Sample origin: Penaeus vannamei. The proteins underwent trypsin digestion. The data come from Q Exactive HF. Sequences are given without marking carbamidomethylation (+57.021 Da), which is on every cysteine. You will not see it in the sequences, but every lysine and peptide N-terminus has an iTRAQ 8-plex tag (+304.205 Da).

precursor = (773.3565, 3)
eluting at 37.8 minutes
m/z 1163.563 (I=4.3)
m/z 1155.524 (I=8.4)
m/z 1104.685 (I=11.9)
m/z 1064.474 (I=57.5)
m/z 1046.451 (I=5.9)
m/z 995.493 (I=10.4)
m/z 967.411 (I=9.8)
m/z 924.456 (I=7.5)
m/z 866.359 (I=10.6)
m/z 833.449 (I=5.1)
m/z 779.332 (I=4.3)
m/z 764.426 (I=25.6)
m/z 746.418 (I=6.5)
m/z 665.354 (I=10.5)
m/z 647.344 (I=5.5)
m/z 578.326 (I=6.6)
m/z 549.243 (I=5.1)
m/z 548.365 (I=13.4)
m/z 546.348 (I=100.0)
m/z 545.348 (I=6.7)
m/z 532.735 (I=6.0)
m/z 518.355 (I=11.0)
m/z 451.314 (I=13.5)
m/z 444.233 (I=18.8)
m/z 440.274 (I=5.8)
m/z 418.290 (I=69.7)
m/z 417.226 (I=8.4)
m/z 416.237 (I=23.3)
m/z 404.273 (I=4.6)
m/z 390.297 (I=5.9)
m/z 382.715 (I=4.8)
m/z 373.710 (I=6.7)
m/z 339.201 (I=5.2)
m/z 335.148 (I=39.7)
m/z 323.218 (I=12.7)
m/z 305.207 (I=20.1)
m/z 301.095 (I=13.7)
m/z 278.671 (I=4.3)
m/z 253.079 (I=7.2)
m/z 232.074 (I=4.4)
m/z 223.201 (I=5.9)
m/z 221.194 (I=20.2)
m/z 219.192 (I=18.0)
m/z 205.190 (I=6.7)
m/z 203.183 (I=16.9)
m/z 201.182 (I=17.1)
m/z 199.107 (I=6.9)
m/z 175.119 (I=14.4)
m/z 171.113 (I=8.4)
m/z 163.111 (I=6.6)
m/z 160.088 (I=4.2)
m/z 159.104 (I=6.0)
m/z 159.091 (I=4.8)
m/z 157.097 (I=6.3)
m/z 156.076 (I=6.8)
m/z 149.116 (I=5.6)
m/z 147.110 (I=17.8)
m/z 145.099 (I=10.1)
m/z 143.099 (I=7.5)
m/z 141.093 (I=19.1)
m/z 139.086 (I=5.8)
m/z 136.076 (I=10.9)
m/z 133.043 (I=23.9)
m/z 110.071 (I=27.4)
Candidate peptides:
  ICSVCACVPTSTEVDCR - 99%
Mods: only the fixed ones
Formula: C85[13C]7H156N27[15N]O33S4
Theoretical neutral mass: 2317.0478 Da
Mass error: -0.0 ppm
Backbone bonds with an ion: 14 of 16
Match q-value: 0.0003
Source protein: LRRCT domain-containing protein (C7M84_008875, A0A423T8D0)
Measured neutral mass: 2317.048 Da
Order taken from the database: T12-E13, V14-D15
Fragment ions:
y1 175.119
y2 335.148
y4 549.243
y6 779.332
y7 866.359
y8 967.411
y9 2+ 532.735
b1 418.290
b2 578.326
b3 665.354
b4 764.426
b5 924.456
b6 995.493
b7 1155.524
y9-H2O 1046.451
b3-H2O 647.344
b4-H2O 746.418
a1 390.297
C(cam) immonium 133.043